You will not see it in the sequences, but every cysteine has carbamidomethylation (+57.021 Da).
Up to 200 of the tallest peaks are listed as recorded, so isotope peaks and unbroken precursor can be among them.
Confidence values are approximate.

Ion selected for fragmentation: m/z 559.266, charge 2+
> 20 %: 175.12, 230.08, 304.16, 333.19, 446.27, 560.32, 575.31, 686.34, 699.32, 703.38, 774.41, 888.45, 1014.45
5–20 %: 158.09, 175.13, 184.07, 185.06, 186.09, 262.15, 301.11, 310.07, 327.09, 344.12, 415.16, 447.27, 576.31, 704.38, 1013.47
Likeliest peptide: NDNAQEIASR
Reliability: 99%
Modified residues: none | Molecular formula: C43H72N16O19 | Calculated mass: 1116.5160 Da | Backbone bonds with an ion: 8 of 9 | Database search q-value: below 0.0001 | From protein: Pyruvate ferredoxin/flavodoxin oxidoreductase family protein (SPO1873, Q5LS95) | Observed mass: 1116.517 Da | Stretches of unproven order: N1-D2
Labelled peaks: y1-17 158.09, y1 175.12, int. NA 186.09, b2 230.08, y2 262.15, b3-17 327.09, y3 333.19, b3 344.12, b4 415.16, y4 446.27, y5 575.31, y5 isotope 576.31, y6-17 686.34, y6 703.38, y6 isotope 704.38, y7 774.41, y8 888.45

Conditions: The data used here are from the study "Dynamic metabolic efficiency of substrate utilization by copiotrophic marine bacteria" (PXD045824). Species listed for the study: Alteromonas macleodii and Ruegeria pomeroyi DSS-3. Cleavage enzyme: trypsin. Source instrument: Orbitrap Fusion.